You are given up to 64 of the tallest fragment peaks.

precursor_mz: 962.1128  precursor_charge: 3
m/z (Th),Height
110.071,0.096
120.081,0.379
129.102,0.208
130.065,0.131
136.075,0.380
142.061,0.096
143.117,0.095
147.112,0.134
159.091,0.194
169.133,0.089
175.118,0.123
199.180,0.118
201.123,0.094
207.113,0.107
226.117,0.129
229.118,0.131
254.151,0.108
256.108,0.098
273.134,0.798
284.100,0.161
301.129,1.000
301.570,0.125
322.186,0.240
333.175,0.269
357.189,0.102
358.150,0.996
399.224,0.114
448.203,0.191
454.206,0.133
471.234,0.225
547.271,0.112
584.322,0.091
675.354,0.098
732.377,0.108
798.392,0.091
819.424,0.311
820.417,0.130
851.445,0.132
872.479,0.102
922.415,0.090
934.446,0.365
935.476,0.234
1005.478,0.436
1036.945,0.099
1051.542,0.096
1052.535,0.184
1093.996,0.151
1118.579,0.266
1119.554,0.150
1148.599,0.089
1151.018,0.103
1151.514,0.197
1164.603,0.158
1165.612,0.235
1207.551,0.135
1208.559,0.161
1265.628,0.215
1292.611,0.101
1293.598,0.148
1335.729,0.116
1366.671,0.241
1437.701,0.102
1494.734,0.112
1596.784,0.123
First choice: NWGLVDLDDSC[Carbamidomethyl]TGATFLADTGKVDGEK
Probability correct: 45%
Not ruled out: NWGVLDLDDSC[Carbamidomethyl]TGATFLADTGKVDGEK, 30%
Peaks accounted for, taking the likeliest candidate: 120.081 is F immonium, 129.102 is y(1)-H2O, 147.112 is y(1), 159.091 is W immonium, 201.123 is internal-DL-CO, 229.118 is internal-DL, 273.134 is a(2), 284.100 is b(2)-NH3, 301.129 is b(2), 333.175 is y(3), 357.189 is internal-WGL, 358.150 is b(3), 448.203 is y(4), 454.206 is b(4)-NH3, 471.234 is b(4), 547.271 is y(5), 1207.551 is y(23)^2+, 1292.611 is y(25)^2+

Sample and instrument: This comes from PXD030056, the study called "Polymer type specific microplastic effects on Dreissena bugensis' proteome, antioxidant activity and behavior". Origin (species): Dreissena rostriformis bugensis. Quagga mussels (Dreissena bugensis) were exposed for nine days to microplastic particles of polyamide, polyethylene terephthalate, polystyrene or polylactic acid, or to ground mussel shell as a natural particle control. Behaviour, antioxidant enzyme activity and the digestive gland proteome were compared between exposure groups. The sample: material: digestive gland. Proteins were cut into peptides with trypsin. Measurements were performed with Q Exactive HF-X as the instrument.